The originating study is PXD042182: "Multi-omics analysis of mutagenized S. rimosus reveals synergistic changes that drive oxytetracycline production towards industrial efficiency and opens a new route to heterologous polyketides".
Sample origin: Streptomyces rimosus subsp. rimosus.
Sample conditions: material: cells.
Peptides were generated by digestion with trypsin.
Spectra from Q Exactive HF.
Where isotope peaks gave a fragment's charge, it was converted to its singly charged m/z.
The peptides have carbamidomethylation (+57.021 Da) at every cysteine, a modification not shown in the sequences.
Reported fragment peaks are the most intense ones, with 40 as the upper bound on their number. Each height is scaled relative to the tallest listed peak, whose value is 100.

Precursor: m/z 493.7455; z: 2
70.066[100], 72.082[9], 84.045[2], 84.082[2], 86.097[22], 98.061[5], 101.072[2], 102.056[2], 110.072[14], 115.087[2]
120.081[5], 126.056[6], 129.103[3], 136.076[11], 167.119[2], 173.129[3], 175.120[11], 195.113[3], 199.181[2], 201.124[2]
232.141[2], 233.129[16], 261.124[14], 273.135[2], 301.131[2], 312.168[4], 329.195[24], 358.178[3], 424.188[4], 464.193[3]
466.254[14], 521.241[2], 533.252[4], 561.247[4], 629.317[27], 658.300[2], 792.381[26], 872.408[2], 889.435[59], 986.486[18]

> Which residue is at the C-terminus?
Residue: arginine (R).

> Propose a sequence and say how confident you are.
- PPYYHPGR - 0.99

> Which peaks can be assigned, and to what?
70.07 [imm. P], 110.07 [imm. H], 136.08 [imm. Y], 167.12 [a2], 175.12 [y1], 195.11 [b2], 232.14 [y2], 233.13 [int(PY-CO)], 261.12 [int(PY)], 273.14 [int(YH-CO)], 301.13 [int(YH)], 312.17 [y3-NH3], 329.20 [y3], 358.18 [b3], 424.19 [int(PYY)], 464.19 [int(YYH)], 466.25 [y4], 521.24 [b4], 561.25 [int(PYYH)], 629.32 [y5], 658.30 [b5], 792.38 [y6], 872.41 [y7-NH3], 889.44 [y7], 986.49 [precursor]

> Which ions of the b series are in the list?
b2, b3, b4 and b5.